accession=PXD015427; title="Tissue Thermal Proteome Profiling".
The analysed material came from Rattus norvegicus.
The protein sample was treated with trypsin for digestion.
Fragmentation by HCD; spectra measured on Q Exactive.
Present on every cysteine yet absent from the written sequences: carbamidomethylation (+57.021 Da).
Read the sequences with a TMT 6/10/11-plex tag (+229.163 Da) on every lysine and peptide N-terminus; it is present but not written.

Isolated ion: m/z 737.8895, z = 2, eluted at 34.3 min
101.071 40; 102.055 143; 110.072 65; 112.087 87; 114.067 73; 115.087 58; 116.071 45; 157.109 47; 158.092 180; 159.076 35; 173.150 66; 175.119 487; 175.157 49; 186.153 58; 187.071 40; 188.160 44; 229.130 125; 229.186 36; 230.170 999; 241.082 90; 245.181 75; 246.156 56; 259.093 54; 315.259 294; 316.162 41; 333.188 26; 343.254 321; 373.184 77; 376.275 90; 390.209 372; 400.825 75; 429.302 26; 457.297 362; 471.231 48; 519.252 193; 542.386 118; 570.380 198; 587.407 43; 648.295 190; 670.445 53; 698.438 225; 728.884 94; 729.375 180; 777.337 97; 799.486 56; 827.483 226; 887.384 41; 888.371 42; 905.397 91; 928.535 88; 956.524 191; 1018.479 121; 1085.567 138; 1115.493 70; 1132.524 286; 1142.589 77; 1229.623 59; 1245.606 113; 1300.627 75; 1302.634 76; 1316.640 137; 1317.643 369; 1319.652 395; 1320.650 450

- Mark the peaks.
  101.071 [imm Q]; 102.055 [imm E]; 112.087 [imm R-NH3]; 157.109 [y1-H2O]; 158.092 [y1-NH3]; 159.076 [int SA]; 175.119 [y1]; 187.071 [int EG]; 229.130 [y2-NH3]; 230.170 [cleaved tag]; 241.082 [int EE-H2O]; 246.156 [y2]; 259.093 [int EE]; 315.259 [a1]; 316.162 [y3-NH3]; 333.188 [y3]; 343.254 [b1]; 373.184 [y4-NH3]; 390.209 [y4]; 429.302 [a2]; 457.297 [b2]; 519.252 [y5]; 542.386 [a3]; 570.380 [b3]; 648.295 [y6]; 670.445 [a4]; 698.438 [b4]; 728.884 [prec-H2O²⁺]; 729.375 [prec-NH3²⁺]; 777.337 [y7]; 799.486 [a5]; 827.483 [b5]; 887.384 [y8-H2O]; 888.371 [y8-NH3]; 905.397 [y8]; 928.535 [a6]; 956.524 [b6]; 1018.479 [y9]; 1085.567 [b7]; 1115.493 [y10-NH3]; 1132.524 [y10]; 1142.589 [b8]; 1229.623 [b9]

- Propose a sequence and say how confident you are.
  LNLQEEEGSAR (confident)